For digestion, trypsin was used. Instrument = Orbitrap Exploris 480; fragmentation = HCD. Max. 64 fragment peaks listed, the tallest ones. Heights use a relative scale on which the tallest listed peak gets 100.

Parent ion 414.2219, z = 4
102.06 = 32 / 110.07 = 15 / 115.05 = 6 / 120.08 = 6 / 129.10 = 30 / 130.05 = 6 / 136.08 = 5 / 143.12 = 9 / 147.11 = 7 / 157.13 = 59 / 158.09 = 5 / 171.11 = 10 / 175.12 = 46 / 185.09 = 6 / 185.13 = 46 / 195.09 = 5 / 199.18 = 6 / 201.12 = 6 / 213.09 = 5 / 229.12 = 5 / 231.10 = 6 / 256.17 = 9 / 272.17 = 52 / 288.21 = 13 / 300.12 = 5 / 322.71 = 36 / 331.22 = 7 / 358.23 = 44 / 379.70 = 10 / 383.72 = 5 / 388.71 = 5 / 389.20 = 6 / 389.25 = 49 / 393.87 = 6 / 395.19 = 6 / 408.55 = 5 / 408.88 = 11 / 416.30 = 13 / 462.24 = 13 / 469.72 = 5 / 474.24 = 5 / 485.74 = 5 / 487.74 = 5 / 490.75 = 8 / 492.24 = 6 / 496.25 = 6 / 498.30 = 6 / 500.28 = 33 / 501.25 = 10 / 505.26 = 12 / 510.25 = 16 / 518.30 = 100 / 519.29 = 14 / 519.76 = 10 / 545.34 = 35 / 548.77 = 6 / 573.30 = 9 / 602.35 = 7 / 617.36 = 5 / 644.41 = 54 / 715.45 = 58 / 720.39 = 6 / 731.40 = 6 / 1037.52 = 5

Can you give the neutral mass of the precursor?
1652.858 Da, from (m/z − 1.00728) × 4.

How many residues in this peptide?
16 residues long.

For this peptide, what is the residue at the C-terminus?
Arginine, i.e. R.

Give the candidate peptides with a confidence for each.
* HGKPSVSTEGGVETLR: near certain

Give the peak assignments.
102.06 immonium E, 110.07 immonium H, 158.09 y1-NH3, 175.12 y1, 195.09 b2, 288.21 y2, 388.71 b8-H2O++, 389.20 b8-NH3++, 389.25 y3, 462.24 b9++, 490.75 b10++, 500.28 y4-H2O, 510.25 b11-H2O++, 518.30 y4, 617.36 y5, 731.40 y7, 1037.52 b11

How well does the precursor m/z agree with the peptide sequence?
The error is +6.2 ppm, given a calculated m/z of 414.2193.